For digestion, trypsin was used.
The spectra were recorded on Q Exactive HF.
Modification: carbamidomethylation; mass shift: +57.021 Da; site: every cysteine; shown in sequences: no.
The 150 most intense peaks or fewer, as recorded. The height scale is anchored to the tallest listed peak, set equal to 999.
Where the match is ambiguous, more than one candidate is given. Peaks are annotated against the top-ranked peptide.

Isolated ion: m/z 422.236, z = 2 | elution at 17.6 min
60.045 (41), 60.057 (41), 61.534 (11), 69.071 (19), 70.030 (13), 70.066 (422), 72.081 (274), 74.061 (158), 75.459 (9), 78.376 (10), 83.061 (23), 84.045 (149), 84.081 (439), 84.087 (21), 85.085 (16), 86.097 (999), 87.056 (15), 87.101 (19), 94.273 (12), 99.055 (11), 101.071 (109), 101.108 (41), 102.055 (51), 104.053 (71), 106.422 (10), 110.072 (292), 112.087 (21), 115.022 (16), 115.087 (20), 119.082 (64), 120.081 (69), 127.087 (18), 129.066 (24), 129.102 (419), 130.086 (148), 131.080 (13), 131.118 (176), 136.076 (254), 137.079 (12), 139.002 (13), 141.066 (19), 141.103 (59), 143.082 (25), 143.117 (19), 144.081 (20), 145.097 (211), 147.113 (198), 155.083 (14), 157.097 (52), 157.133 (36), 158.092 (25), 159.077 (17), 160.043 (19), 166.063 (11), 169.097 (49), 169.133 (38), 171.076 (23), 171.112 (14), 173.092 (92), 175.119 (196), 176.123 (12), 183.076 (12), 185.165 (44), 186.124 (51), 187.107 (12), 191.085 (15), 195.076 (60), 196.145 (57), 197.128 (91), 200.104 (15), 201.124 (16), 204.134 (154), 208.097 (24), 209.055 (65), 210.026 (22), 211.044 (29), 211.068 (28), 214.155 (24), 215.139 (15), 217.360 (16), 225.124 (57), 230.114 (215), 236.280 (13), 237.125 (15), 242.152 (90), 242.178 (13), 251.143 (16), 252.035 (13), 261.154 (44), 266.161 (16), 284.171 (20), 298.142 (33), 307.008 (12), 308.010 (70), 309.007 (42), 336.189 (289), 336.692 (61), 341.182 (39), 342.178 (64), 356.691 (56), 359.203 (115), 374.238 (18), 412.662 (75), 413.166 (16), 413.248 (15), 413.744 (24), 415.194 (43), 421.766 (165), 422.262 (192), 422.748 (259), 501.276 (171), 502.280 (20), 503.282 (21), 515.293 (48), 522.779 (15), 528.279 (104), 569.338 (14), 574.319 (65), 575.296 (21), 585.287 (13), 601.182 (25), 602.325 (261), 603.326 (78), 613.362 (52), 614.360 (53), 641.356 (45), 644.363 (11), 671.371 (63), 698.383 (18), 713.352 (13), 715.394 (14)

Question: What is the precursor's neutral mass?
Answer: A neutral mass of 842.457 Da follows from (m/z − 1.00728) × 2.

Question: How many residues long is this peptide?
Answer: Residue count: 9.

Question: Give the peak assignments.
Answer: y1 at 147.113, y2 at 204.134, y3 at 261.154, y4 at 374.238, y5 at 503.282, y6 at 574.319, y7 at 671.371, y7++ at 336.189, b2 at 173.092, b4 at 341.182, y1-H2O at 129.102, y1-NH3 at 130.086, y2-H2O at 186.124, y2-NH3 at 187.107, b2-H2O at 155.083, a1 at 74.061, a2 at 145.097, a3 at 242.152, PAE internal at 298.142, imm(P) at 70.066, imm(E-H2O) at 84.045, imm(K-NH3) at 84.081, imm(L/I) at 86.097, imm(K) at 101.108, imm(E) at 102.055, imm(K-NH3) iso1 at 85.085, imm(L/I) iso1 at 87.101, y7++ iso1 at 336.692

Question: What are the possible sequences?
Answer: TAPAELGGK [fairly confident]

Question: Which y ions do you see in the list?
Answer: y1, y2, y3, y4, y5, y6 and y7.

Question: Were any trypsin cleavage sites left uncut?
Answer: None present.

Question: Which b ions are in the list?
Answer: b2 and b4.